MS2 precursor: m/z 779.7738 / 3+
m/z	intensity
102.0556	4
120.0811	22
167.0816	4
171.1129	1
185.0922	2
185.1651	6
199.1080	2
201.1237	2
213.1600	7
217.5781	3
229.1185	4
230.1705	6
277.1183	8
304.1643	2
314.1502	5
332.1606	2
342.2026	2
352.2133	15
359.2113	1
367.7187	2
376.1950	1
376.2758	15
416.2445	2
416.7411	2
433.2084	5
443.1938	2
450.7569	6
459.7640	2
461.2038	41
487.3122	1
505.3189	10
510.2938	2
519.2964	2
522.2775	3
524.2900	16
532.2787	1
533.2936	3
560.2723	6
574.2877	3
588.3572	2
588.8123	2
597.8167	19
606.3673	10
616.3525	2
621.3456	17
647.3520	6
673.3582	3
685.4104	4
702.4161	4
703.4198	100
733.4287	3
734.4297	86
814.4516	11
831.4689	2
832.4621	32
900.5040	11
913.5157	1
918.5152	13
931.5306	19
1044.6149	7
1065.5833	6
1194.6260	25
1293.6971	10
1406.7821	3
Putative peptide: [+229.1629]-EYVLPSFEVLVEPTEK[+229.1629] - confident
Modified residues: a TMT 6/10/11-plex tag on the N-terminus and a TMT 6/10/11-plex tag on K16
Monoisotopic mass: 2336.2921 Da
Mass error: +3.2 ppm
Intensity explained: 85%
Backbone bonds with an ion: 14 of 15
Protein: Complement C3 (C3, P01026)
Taxon: Rattus norvegicus
Order not fixed by the main ion series: P5-S6
Ion assignments:
  102.06 imm(E)
  120.08 imm(F)
  167.08 internal-PS-H2O
  171.11 internal-PT-CO
  185.09 internal-PS
  185.17 internal-VL-CO
  199.11 internal-PT
  201.12 internal-EV-CO
  213.16 internal-VL
  229.12 internal-EV
  230.17 tag ion
  277.12 internal-FE
  314.15 internal-PSF-H2O
  332.16 internal-PSF
  342.20 internal-EVL
  352.21 y4 2+
  359.21 b1
  376.28 y1
  461.20 internal-PSFE
  487.31 y2-H2O
  505.32 y2
  522.28 b2
  560.27 internal-PSFEV
  588.36 y3-H2O
  606.37 y3
  621.35 b3
  673.36 internal-PSFEVL
  685.41 y4-H2O
  703.42 y4
  734.43 b4
  814.45 y5-H2O
  832.46 y5
  900.50 b6-H2O
  913.52 y6-H2O
  918.52 b6
  931.53 y6
  1044.61 y7
  1065.58 b7
  1194.63 b8
  1293.70 b9
  1406.78 b10

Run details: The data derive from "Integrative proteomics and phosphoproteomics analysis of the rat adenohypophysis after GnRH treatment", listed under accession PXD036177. Species: Rattus norvegicus. Conditions of this sample: material: adenohypophysis; multiplexed conditions: negative control and GnRH (gonadorelin) treated. Digested with trypsin. Spectra from Q Exactive HF, fragmentation method HCD.